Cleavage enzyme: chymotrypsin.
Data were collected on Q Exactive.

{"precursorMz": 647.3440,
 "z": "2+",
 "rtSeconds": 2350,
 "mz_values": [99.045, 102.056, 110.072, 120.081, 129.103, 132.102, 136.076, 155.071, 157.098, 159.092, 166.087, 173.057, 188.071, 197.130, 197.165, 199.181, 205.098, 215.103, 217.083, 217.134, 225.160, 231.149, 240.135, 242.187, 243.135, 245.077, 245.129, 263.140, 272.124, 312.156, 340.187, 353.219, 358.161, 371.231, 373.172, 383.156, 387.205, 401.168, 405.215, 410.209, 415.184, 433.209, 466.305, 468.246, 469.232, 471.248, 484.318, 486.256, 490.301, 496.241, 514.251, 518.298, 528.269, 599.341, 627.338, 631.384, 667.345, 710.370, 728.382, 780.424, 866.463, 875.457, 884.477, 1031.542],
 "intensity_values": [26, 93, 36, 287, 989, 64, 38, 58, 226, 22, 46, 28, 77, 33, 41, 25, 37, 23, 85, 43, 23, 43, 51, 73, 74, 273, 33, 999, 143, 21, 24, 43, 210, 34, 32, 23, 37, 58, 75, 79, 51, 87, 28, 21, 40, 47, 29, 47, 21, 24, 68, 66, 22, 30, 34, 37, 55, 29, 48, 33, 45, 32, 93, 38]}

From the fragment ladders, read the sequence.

The uncharged mass of the precursor at m/z 647.3440 (2+) is 1292.673 Da.

Series: y; read from: C-terminus; start: water plus a proton (19.018):
y1 166.087: +147.069 = F
y2 263.140: +97.053 = P
y3 410.209: +147.069 = F
y5 667.345: +257.136 = tentatively A + W, or E + K, or R + T, order unknown
y6 780.424: +113.079 = L/I
Gap between the last y ion and the whole peptide (MH+): 513.26 = an open gap

b fragments, read from the N-terminus, starting with one proton (1.007):
b? 157.098: +156.091 = tentatively R, or G + V, order unknown
b? 272.124: +115.026 = D
b? 401.168: +129.044 = E
b? 514.251: +113.083 = L/I
b? 627.338: +113.087 = L/I
b? 884.477: +257.139 = tentatively E + K, or R + T, order unknown
b? 1031.542: +147.065 = F
From the last b ion to the whole peptide (MH+, less water): 244.13 = tentatively F + P, or L/I + M, order unknown

From these steps alone: [gap 156.091]DELL[gap 257.139]FPF. Any L could be I.

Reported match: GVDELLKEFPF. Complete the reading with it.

GV weighs 156.090, for the gap of 156.091.
KE weighs 257.138, for the gap of 257.139.
The whole peptide comes to 1292.665 Da, against 1292.673 measured.

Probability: 0.99
Explained peaks:
ion	m/z
y2	263.14
a2	129.10
imm(F)	120.08
int DE	245.08
b2	157.10
int DEL	358.16
b3	272.12
imm(E)	102.06
b8	884.48
int DE-CO	217.08
y3	410.21
int KEF	405.22
int EL	243.14
int LK	242.19
b5	514.25
int LKEF	518.30
b4	401.17
y5	667.35
a5	486.26
int DELL	471.25
y1	166.09
b8-H2O	866.46
int LKE-H2O	353.22
b9	1031.54
int KEF-H2O	387.21
b6	627.34
int LKE	371.23
y2-H2O	245.13
y6	780.42
a4	373.17
a6	599.34
int ELLK	484.32
b5-H2O	496.24
b4-H2O	383.16
int VD	215.10